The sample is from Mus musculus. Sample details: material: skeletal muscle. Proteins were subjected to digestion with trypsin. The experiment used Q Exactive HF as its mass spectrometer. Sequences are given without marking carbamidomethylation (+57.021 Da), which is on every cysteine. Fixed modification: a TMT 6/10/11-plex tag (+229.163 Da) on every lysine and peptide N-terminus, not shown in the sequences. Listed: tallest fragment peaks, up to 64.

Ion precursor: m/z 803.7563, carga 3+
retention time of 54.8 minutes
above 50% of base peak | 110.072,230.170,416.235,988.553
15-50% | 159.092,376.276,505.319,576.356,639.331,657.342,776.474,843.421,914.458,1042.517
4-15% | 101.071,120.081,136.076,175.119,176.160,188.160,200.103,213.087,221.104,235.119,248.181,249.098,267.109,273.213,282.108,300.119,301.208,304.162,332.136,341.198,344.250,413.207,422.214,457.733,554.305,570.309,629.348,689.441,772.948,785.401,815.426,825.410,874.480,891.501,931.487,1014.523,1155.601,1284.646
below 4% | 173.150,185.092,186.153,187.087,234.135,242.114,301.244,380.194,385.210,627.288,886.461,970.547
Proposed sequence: ADPGSWAQLEHPDSLAEK 0.99
PTMs: only the fixed ones
Theoretical neutral mass: 2408.2378 Da
Mass error: +3.9 ppm
Explained intensity: 88%
Source protein: Integrin beta-1-binding protein 2 (Itgb1bp2, Q9R000)
Stretches of unproven order: P3-G4
Peaks accounted for: y1 376.276, y2 505.319, y3 576.356, y4 689.441, y5 776.474, y6 891.501, y7 988.553, b1 301.208, b2 416.235, b4 570.309, b5 657.342, b6 843.421, b7 914.458, b8 1042.517, b9 1155.601, b10 1284.646, y6-NH3 874.480, y7-H2O 970.547, y8-H2O++ 554.305, b5-H2O 639.331, b6-H2O 825.410, a1 273.213, a5 629.348, a6 815.426, a7 886.461, a8 1014.523, DP-CO internal 185.092, AQ internal 200.103, DP internal 213.087, HP internal 235.119, PGS internal 242.114, EH-H2O internal 249.098, EH internal 267.109, PDS-H2O internal 282.108, PDS internal 300.119, LEH internal 380.194, PDSL internal 413.207, PGSWAQ internal 627.288, immonium Q 101.071, immonium H 110.072, immonium W 159.092, tag ion 230.170